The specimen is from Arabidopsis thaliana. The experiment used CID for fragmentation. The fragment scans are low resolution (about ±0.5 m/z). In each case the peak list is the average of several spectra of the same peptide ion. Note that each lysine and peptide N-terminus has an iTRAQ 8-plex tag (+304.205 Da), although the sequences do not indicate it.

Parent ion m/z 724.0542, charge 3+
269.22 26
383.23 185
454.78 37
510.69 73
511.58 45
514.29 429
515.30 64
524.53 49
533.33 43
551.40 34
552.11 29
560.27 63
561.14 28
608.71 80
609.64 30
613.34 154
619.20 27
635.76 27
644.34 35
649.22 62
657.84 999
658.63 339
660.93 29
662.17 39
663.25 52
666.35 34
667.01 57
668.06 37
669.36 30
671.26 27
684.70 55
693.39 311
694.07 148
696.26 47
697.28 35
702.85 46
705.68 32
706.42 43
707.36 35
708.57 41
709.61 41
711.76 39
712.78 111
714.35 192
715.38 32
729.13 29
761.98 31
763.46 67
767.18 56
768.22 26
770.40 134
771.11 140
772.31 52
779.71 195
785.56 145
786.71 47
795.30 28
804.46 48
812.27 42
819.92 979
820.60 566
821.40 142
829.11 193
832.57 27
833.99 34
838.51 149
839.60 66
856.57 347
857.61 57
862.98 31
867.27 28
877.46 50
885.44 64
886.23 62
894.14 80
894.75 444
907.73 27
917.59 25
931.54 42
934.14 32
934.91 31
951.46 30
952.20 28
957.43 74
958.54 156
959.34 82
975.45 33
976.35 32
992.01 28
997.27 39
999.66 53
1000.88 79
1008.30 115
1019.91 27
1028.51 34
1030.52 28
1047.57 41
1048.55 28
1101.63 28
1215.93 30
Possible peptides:
- DLETPGLANVAATVMNLH [0.50]
- DIETPGLANVAATVMNLH [0.50]
Assignments for the first candidate: 269.22 is y2, 383.23 is y3, 514.29 is y4, 533.33 is b2, 608.71 is b9²⁺, 613.34 is y5, 644.34 is b3-H2O, 657.84 is b10²⁺, 693.39 is b11²⁺, 714.35 is y6, 715.38 is y6 iso1, 763.46 is b4, 770.40 is b13-H2O²⁺, 779.71 is b13²⁺, 785.56 is y7, 786.71 is y7 iso1, 819.92 is y16²⁺, 829.11 is b14²⁺, 838.51 is y8-H2O, 839.60 is y8-H2O iso1, 856.57 is y8, 857.61 is y8 iso1, 894.75 is b15²⁺, 917.59 is b6, 1008.30 is b17²⁺, 1030.52 is b7, 1101.63 is b8